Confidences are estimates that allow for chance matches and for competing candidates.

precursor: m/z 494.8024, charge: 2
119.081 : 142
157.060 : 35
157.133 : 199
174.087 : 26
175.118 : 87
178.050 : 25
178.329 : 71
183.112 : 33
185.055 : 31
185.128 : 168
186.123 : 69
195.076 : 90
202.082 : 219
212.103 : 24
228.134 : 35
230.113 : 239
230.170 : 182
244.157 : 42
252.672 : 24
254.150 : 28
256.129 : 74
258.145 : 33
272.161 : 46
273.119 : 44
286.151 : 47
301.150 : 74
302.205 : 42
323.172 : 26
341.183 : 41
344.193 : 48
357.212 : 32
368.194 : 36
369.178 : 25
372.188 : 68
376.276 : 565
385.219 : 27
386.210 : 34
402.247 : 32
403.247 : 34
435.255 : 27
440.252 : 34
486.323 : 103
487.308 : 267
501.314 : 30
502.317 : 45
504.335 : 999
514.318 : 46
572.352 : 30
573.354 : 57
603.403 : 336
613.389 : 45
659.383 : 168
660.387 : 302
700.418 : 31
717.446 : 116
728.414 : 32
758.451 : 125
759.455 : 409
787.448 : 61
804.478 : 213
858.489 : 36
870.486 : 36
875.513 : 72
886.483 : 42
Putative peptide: IASNVQK(tmt)
Confidence: firm, 99%
Mods: a TMT 6/10/11-plex tag on K7
Elemental formula: C40[13C]4H78N11[15N]O13
Calculated monoisotopic mass: 987.5916 Da
Error: -1.4 ppm
Bond coverage: 6 of 6
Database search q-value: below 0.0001
Protein match: Myc box-dependent-interacting protein 1 (BIN1, O00499)
Protein's organism: Homo sapiens
Order not shown by the fragments: none
Fragment assignments:
ion	m/z
a2+	157.133
internal-SN-CO	174.087
b2+	185.128
internal-SN	202.082
internal-VQ	228.134
tag ion	230.170
b3-H2O+	254.150
b3+	272.161
internal-ASN	273.119
internal-SNV	301.150
b4-H2O+	368.194
b4-NH3+	369.178
internal-ASNV	372.188
y1+	376.276
y2-H2O+	486.323
y2-NH3+	487.308
y2+	504.335
y3+	603.403
y4-NH3+	700.418
y4+	717.446
y5-NH3+	787.448
y5+	804.478
y6-NH3+	858.489
y6+	875.513

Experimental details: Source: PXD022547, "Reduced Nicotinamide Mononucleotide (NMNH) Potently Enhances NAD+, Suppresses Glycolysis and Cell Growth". This sample is of Homo sapiens origin. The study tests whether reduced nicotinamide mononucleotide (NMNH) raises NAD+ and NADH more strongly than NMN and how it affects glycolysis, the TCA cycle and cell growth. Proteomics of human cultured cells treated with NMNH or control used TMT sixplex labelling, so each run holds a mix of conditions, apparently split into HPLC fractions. Proteins were subjected to digestion with trypsin. The instrument in this experiment was Orbitrap Fusion Lumos; ions were fragmented by HCD.